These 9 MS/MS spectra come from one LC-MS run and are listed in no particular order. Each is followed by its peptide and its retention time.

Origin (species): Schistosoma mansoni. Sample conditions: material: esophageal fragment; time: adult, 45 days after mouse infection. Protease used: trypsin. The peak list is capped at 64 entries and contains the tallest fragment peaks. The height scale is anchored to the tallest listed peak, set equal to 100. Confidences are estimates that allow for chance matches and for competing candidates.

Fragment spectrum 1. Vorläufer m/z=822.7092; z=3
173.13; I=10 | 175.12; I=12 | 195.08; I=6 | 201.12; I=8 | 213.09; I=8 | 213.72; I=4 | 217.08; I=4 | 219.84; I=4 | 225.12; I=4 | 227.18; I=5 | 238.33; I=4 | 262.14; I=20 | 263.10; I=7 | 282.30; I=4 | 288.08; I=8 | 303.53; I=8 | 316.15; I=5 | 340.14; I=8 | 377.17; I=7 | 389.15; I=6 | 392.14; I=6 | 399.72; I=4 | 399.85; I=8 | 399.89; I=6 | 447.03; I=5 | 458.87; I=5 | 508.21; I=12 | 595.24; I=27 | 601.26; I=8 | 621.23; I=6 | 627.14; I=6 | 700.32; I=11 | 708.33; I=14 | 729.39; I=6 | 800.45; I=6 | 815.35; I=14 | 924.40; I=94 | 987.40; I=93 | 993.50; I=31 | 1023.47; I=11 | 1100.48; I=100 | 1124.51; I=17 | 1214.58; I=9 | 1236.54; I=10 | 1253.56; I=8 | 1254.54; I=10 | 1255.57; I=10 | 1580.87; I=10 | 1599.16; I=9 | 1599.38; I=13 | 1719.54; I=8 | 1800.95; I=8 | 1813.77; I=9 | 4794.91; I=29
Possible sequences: {"MAHNFVDGDLIETVTDLSMDDK": "99%"}
Fragment matches: {"y2": 262.14, "y3": 377.17, "y4": 508.21, "y5": 595.24, "y6": 708.33, "y8": 924.40, "y9": 1023.47, "y10": 1124.51, "y11": 1253.56, "b3": 340.14, "b5": 601.26, "b6": 700.32, "b7": 815.35, "b9": 987.40, "b10": 1100.48, "y11-NH3": 1236.54, "internal-TV-CO": 173.13, "internal-TV": 201.12, "internal-TD": 217.08, "internal-LI": 227.18, "internal-DGD": 288.08, "internal-VTD": 316.15}
tR = 73.1 min

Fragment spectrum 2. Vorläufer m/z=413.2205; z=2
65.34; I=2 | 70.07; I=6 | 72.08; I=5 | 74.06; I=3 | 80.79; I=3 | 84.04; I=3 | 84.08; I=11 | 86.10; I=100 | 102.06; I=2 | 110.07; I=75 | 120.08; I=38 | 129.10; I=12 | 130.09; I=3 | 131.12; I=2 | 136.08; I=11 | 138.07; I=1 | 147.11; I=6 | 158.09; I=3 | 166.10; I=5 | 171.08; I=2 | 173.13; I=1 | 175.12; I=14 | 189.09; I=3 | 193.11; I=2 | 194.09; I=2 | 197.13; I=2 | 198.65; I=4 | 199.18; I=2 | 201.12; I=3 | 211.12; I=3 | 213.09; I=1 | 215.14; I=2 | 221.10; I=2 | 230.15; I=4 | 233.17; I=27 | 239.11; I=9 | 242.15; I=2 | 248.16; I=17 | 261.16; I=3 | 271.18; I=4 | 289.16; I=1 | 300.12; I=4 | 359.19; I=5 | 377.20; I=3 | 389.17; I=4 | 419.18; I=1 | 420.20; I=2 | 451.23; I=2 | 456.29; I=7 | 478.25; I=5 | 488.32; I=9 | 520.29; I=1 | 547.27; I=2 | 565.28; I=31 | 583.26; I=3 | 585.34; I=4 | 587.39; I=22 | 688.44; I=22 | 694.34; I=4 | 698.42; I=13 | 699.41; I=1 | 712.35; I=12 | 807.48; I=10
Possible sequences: {"LFSTETK": "99%"}
Fragment matches: {"y1": 147.11, "y2": 248.16, "y3": 377.20, "y4": 478.25, "y5": 565.28, "y6": 712.35, "b2": 261.16, "y1-H2O": 129.10, "y1-NH3": 130.09, "y2-H2O": 230.15, "y3-H2O": 359.19, "y5-H2O": 547.27, "y6-H2O": 694.34, "a2": 233.17, "internal-ST-H2O": 171.08, "internal-ST": 189.09, "internal-STET": 419.18, "imm. T": 74.06, "imm. E-H2O": 84.04, "imm. K-NH3": 84.08, "imm. L/I": 86.10, "imm. E": 102.06, "imm. F": 120.08}
tR = 26.2 min

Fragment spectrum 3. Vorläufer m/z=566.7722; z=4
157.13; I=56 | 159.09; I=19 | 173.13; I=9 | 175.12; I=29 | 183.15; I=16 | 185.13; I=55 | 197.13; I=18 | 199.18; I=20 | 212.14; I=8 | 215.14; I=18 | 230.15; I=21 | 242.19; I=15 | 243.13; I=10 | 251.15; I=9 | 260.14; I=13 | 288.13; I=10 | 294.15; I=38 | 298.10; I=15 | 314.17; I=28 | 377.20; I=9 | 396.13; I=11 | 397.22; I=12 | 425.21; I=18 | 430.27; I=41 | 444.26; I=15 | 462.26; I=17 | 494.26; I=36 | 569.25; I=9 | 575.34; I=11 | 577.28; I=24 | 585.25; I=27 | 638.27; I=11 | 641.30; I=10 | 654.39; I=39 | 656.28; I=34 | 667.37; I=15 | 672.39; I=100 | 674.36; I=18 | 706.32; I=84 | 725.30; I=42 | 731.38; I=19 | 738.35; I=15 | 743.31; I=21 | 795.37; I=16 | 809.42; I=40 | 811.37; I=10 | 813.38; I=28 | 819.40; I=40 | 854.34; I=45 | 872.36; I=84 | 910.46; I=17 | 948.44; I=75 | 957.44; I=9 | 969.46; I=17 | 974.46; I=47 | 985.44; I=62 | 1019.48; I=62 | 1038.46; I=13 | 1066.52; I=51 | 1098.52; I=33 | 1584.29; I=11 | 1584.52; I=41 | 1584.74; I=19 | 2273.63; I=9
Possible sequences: {"SSIHC[Carbamidomethyl]ASEILKNEGPM[Oxidation]SLM[Oxidation]K": "99%"}
Fragment matches: {"y2": 294.15, "y4": 494.26, "y5": 641.30, "y6": 738.35, "y7": 795.37, "y9": 1038.46, "b4": 425.21, "b5": 585.25, "b6": 656.28, "b7": 743.31, "b8": 872.36, "b9": 985.44, "b10": 1098.52, "y2-CH4SO": 230.15, "y4-CH4SO": 430.27, "y6-CH4SO": 674.36, "y7-CH4SO": 731.38, "y9-CH4SO": 974.46, "b6-H2O": 638.27, "b7-H2O": 725.30, "b8-H2O": 854.34, "a4": 397.22}
tR = 39.3 min

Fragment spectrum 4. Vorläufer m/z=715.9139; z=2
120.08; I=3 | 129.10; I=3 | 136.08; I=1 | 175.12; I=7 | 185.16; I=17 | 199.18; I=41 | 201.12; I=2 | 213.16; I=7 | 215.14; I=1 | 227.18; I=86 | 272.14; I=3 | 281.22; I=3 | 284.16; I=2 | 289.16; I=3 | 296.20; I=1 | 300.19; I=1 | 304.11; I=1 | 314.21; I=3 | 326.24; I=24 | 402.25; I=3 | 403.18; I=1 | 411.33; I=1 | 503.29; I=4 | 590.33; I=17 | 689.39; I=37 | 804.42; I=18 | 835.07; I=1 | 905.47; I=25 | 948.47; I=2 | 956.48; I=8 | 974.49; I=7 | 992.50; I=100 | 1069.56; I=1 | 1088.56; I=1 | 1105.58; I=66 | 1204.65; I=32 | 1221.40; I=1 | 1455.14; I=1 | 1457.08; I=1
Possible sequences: {"LLVISTDVSTINR": "99%"}
Fragment matches: {"y1": 175.12, "y2": 289.16, "y3": 402.25, "y4": 503.29, "y5": 590.33, "y6": 689.39, "y7": 804.42, "y8": 905.47, "y9": 992.50, "y10": 1105.58, "y11": 1204.65, "b2": 227.18, "b3": 326.24, "y2-NH3": 272.14, "y9-H2O": 974.49, "y10-NH3": 1088.56, "a2": 199.18, "internal-LV-CO": 185.16, "internal-IS": 201.12, "internal-LV": 213.16, "internal-TI": 215.14, "internal-VIS": 300.19, "internal-STD": 304.11, "internal-STDV": 403.18}
tR = 53.6 min

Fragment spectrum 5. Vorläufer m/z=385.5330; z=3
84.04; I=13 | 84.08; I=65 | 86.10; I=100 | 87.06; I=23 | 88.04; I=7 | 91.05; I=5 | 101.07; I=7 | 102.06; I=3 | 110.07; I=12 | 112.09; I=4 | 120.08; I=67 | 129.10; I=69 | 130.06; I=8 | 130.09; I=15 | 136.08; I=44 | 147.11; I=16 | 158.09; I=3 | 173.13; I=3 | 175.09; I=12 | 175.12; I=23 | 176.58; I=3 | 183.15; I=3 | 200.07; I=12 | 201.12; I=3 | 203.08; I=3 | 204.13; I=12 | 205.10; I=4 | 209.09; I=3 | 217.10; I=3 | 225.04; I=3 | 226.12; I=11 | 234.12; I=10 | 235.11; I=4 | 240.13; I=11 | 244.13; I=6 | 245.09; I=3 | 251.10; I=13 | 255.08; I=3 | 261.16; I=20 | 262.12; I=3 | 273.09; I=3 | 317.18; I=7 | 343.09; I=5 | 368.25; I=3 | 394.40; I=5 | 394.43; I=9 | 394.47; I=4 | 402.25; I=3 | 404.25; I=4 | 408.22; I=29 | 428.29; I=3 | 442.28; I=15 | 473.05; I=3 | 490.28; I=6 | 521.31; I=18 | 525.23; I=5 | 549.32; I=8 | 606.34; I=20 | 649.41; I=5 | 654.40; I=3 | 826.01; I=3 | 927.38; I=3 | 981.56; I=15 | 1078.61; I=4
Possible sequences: {"NFDEKLFNK": "99%"}
Fragment matches: {"y1": 147.11, "y2": 261.16, "y3": 408.22, "y4": 521.31, "y5": 649.41, "b2": 262.12, "y1-H2O": 129.10, "y1-NH3": 130.09, "y2-NH3": 244.13, "b2-NH3": 245.09, "a1": 87.06, "a2": 234.12, "imm. E-H2O": 84.04, "imm. K-NH3": 84.08, "imm. L/I": 86.10, "imm. D": 88.04, "imm. E": 102.06, "imm. F": 120.08}
tR = 37.9 min

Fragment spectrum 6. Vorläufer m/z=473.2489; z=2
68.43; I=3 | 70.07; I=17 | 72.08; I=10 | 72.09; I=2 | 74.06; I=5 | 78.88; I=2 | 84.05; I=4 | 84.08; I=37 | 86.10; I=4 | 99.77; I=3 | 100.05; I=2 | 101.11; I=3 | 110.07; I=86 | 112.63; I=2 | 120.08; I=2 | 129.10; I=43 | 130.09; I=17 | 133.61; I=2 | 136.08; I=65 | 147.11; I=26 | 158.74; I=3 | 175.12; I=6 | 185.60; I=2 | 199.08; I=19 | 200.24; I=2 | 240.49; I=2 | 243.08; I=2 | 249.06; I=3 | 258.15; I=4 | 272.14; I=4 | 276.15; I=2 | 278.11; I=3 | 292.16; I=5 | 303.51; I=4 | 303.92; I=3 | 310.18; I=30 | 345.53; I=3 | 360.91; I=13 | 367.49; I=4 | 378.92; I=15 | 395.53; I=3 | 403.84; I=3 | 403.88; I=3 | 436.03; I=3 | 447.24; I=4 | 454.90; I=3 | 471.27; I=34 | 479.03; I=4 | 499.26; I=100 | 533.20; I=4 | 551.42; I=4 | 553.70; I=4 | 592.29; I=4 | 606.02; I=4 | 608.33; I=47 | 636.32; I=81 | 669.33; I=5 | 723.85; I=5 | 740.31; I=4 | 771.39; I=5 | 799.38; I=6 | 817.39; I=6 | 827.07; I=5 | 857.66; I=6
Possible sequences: {"RDGGLHYK": "95%"}
Fragment matches: {"y1": 147.11, "y2": 310.18, "y3": 447.24, "b2": 272.14, "b5": 499.26, "b6": 636.32, "b7": 799.38, "y1-H2O": 129.10, "y1-NH3": 130.09, "y2-H2O": 292.16, "a5": 471.27, "a6": 608.33, "a7": 771.39, "imm. K-NH3": 84.08, "imm. L/I": 86.10, "imm. K": 101.11, "imm. H": 110.07, "imm. Y": 136.08}
tR = 17.0 min

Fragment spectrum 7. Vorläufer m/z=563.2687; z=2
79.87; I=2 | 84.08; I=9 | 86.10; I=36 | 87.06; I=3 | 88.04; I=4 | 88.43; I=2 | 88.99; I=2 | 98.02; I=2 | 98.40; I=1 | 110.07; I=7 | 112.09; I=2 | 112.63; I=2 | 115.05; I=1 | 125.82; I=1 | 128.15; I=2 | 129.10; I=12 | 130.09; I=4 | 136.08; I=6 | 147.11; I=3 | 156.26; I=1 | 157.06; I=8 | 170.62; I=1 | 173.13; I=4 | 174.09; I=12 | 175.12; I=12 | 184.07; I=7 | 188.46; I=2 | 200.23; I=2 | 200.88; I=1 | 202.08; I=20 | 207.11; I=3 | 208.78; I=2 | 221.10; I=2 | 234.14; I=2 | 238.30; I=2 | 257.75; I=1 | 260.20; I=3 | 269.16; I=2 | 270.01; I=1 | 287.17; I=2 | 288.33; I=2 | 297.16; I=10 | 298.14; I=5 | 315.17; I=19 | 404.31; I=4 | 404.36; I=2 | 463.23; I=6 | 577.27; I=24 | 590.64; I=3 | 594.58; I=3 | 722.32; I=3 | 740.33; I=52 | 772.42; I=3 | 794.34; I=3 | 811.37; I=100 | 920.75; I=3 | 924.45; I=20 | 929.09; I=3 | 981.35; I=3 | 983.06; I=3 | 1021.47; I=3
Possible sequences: {"NSLAYNSNSR": "99%"}
Fragment matches: {"y1": 175.12, "y4": 463.23, "y5": 577.27, "y6": 740.33, "y7": 811.37, "y8": 924.45, "b2": 202.08, "b3": 315.17, "y6-H2O": 722.32, "y7-NH3": 794.34, "b2-H2O": 184.07, "b3-H2O": 297.16, "b3-NH3": 298.14, "a1": 87.06, "a2": 174.09, "a3": 287.17, "imm. L/I": 86.10, "imm. R-NH3": 112.09, "imm. Y": 136.08}
tR = 21.8 min

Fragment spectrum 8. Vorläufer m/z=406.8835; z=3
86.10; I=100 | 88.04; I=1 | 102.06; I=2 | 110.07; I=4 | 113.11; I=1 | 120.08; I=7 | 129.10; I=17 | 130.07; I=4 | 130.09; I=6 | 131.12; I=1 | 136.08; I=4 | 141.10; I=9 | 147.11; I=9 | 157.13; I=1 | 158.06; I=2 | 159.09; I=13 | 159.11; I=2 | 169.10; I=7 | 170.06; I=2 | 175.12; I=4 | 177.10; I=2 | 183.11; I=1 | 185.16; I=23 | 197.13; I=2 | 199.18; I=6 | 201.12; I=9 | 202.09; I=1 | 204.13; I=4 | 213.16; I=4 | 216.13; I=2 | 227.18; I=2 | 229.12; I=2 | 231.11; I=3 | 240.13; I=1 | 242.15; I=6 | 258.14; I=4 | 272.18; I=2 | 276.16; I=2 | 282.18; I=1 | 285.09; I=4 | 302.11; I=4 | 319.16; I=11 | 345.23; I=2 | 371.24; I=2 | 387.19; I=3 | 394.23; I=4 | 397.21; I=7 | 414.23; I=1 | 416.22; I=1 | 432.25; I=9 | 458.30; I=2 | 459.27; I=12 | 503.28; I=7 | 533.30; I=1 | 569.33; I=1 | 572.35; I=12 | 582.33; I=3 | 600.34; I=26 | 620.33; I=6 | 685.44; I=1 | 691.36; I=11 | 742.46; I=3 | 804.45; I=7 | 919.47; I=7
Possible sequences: {"IWDLASKEEK": "99%"}
Fragment matches: {"y1": 147.11, "y2": 276.16, "y4": 533.30, "y5": 620.33, "y6": 691.36, "y7": 804.45, "y8": 919.47, "y1-H2O": 129.10, "y1-NH3": 130.09, "y2-H2O": 258.14, "y3-H2O": 387.19, "a2": 272.18, "internal-DL-CO": 201.12, "internal-SK": 216.13, "internal-DL": 229.12, "internal-WD": 302.11, "internal-ASKE": 416.22, "imm. L/I": 86.10, "imm. D": 88.04, "imm. E": 102.06, "imm. W": 159.09}
Probable second peptide in the scan: AGLINVAR [z=2] - y1 175.12, b3 242.15, y3 345.23, y4 459.27, y5 572.35, y6 685.44, y7 742.46
tR = 35.2 min

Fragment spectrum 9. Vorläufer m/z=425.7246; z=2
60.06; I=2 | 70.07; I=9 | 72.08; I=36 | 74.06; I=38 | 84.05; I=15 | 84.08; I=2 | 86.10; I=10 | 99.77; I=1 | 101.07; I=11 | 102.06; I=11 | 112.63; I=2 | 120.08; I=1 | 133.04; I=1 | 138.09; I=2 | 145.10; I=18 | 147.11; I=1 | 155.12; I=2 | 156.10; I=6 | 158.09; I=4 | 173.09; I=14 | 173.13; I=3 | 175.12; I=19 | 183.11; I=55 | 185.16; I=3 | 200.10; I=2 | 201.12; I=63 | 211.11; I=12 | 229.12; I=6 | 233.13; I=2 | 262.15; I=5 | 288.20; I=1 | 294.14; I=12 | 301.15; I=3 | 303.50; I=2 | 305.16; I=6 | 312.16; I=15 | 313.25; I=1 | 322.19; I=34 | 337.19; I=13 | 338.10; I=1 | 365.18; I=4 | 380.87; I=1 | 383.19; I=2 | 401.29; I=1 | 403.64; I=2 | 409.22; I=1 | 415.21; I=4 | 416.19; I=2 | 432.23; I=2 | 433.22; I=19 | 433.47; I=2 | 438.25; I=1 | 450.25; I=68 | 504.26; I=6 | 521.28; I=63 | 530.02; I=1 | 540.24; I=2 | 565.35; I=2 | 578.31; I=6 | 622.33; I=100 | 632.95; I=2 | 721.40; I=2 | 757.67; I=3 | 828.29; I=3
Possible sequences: {"EVTAQFR": "99%"}
Fragment matches: {"y1": 175.12, "y2": 322.19, "y3": 450.25, "y4": 521.28, "y5": 622.33, "y6": 721.40, "b2": 229.12, "y1-NH3": 158.09, "y2-NH3": 305.16, "y3-H2O": 432.23, "y3-NH3": 433.22, "y4-NH3": 504.26, "b2-H2O": 211.11, "b3-H2O": 312.16, "b4-H2O": 383.19, "a1": 102.06, "a2": 201.12, "internal-TA-CO": 145.10, "internal-TA": 173.09, "internal-AQ": 200.10, "internal-TAQ": 301.15, "imm. V": 72.08, "imm. T": 74.06, "imm. E-H2O": 84.05, "imm. Q": 101.07, "imm. F": 120.08}
tR = 27.1 min